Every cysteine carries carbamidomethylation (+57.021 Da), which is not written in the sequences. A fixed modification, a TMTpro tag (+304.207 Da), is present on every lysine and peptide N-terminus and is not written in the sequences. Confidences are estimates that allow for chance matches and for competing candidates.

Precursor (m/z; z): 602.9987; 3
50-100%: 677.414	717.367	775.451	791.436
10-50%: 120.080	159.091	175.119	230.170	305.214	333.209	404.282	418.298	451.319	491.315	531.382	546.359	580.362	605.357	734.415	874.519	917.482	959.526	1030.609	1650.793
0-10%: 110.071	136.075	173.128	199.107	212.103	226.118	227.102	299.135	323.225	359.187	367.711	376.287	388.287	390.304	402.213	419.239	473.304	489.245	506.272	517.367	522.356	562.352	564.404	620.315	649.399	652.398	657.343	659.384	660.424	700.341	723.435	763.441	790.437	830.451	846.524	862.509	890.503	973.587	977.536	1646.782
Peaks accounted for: 175.119 is y1 +R, 419.239 is y3 +PF, 506.272 is y4 +S, 620.315 is y5 +N, 717.367 is y6 +P, 359.187 is y6++, 830.451 is y7 +I, 917.482 is y8 +S, 404.282 is b1 +V, 491.315 is b2 +S, 734.415 is b4 +WG, 791.436 is b5 +G, 890.503 is b6 +V, 977.536 is b7 +S, 402.213 is y3-NH3, 489.245 is y4-NH3, 700.341 is y6-NH3, 473.304 is b2-H2O, 659.384 is b3-H2O, 959.526 is b7-H2O, 376.287 is a1, 649.399 is a3, 763.441 is a5, 862.509 is a6, 212.103 is int PN, 299.135 is int PNS, 120.080 is imm F, 159.091 is imm W, 305.214 is tag ion
Best hit: VSWGGVSIPNSPFR
Conf.: 99%
PTMs: only the fixed ones | Precursor error: -0.4 ppm | Cleavages seen: 11 of 13 | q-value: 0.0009 | Protein match: Filamin-A (Flna, Q8BTM8) | Residues: 747-760 | Neutral mass: 1805.974 Da | Stretches of unproven order: W3-G4, P12-F13

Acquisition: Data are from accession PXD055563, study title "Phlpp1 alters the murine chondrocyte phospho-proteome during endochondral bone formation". The sample comes from Mus musculus. Experimental condition: material: chondrocytes; extract: total protein (unenriched); fraction: 05. Peptides were generated by digestion with trypsin. Data acquired on Orbitrap Fusion Lumos.